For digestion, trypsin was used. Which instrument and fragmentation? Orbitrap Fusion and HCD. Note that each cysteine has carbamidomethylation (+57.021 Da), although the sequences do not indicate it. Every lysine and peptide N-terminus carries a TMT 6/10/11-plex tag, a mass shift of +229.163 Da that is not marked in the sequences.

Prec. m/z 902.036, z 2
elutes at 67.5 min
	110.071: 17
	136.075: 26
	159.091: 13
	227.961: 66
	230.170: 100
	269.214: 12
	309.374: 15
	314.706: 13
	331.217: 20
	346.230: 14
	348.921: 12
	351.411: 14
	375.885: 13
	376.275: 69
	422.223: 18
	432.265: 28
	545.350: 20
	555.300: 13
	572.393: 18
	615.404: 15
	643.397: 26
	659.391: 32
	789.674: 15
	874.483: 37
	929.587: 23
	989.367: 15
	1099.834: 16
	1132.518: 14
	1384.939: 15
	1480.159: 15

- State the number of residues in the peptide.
  Residues: 12.

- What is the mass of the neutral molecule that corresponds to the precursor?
  The m/z less the proton mass (1.00728), all multiplied by 2, is 1802.057 Da.

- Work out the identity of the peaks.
  376.275 (y1 +K), 929.587 (y6), 331.217 (b1 +T), 432.265 (b2 +T), 545.350 (b3 +I), 659.391 (b4 +N), 874.483 (b6 +TN), 230.170 (intact tag)

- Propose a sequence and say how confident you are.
  - TTINTNPETLLK | almost certain

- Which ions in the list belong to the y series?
  y1 and y6.

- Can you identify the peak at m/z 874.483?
  Ion: b6. m/z: 874.483. Corresponds to the first 6 residues (TTINTN), charge 1+.

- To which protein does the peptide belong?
  Small ribosomal subunit protein uS7m (mRpS7, Q9VKX4), residues 112 to 123.